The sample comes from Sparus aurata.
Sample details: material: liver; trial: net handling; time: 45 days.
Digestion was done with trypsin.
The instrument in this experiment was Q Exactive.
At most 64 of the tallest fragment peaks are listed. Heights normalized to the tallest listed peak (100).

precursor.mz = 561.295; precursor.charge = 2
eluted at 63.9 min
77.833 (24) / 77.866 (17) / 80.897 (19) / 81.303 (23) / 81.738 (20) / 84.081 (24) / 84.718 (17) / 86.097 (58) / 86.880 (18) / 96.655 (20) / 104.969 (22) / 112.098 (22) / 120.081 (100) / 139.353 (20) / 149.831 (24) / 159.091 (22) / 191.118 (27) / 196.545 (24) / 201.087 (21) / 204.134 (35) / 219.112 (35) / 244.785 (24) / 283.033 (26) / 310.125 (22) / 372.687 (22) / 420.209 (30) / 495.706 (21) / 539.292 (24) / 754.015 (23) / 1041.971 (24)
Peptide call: FAEQLLSEGK [90%]
Formula: C50H80N12O17
Backbone bonds with an ion: 3 of 9
Organism: Sparus aurata
Measured neutral mass: 1120.575 Da
Stretches of unproven order: F1-A2, E3-L6, S7-E8, G9-K10
Annotated peaks: 84.081 [immonium K-17] | 86.097 [immonium L/I] | 120.081 [immonium F] | 191.118 [a2] | 204.134 [y2] | 219.112 [b2] | 420.209 [y4]